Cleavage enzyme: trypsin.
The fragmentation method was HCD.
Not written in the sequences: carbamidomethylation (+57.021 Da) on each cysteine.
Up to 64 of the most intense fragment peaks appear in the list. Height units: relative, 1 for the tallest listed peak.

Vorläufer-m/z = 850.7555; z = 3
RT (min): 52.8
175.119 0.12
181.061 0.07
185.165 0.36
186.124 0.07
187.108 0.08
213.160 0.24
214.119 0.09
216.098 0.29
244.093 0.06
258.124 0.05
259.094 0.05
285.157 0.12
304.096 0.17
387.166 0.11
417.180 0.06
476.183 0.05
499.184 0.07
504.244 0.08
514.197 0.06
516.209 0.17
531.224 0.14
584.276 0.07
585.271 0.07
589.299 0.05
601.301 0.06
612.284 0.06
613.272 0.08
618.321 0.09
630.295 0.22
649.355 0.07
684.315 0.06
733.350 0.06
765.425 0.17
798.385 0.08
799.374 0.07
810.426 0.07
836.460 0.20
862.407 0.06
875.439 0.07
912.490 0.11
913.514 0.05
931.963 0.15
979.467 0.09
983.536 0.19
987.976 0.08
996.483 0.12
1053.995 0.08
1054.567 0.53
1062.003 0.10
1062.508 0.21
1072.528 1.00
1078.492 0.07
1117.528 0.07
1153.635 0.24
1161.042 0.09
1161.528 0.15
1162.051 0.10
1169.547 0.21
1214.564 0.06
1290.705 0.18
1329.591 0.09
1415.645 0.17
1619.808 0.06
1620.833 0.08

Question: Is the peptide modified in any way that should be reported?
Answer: No modifications to list.

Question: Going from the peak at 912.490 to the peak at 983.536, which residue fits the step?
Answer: The residue matching the gap of 71.046 is alanine (A), residue mass 71.037.

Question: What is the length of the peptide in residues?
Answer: The peptide is 22 residues long.

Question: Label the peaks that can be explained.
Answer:
| m/z | ion |
|---|---|
| 175.119 | y1 |
| 185.165 | a2 |
| 213.160 | b2 |
| 476.183 | internal SQME |
| 765.425 | y6 |
| 810.426 | y14++ |
| 912.490 | y7 |
| 931.963 | y16++ |
| 983.536 | y8 |
| 987.976 | y17-NH3++ |
| 996.483 | y17++ |
| 1054.567 | y9 |
| 1062.003 | y18++ |
| 1062.508 | y18++ 13C |
| 1117.528 | y19-NH3++ |
| 1153.635 | y10 |
| 1161.042 | y20-NH3++ |
| 1169.547 | y20++ |
| 1290.705 | y11 |

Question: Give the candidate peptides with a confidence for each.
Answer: {"IVSQMENESNQHVAAFTYNVLR": 0.99}

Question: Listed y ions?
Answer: y1, y6, y7, y8, y9, y10, y11, y14, y16, y17, y18 and y20.